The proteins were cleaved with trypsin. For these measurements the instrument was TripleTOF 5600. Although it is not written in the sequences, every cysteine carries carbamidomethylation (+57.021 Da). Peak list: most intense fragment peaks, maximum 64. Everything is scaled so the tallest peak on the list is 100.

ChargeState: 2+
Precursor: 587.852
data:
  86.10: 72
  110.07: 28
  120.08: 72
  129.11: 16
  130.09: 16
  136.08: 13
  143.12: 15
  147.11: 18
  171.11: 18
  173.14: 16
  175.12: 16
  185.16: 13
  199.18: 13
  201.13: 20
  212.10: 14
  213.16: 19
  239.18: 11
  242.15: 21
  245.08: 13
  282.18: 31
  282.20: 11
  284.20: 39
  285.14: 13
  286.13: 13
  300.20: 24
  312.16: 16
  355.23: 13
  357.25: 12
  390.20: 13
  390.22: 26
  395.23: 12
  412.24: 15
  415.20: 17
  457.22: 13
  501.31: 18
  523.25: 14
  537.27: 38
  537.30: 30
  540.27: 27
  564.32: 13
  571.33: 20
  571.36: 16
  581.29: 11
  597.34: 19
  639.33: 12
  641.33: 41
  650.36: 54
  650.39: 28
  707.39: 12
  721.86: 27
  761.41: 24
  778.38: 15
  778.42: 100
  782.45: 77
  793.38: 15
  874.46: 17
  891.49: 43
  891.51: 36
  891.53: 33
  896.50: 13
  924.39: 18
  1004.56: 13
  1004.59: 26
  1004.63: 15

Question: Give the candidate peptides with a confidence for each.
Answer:
#1 GILLQLFGGTR - very high

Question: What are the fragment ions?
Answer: imm L/I at 86.10 | imm F at 120.08 | a2 at 143.12 | b2 at 171.11 | y1 at 175.12 | b3 at 284.20 | internal-LLQ at 355.23 | y5 at 537.27 | y6 at 650.36 | y7-NH3 at 761.41 | y7 at 778.42 | y8 at 891.51 | y9 at 1004.59

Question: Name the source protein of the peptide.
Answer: DNA replication licensing factor MCM4 (MCM4, P33991), residues 479 to 489.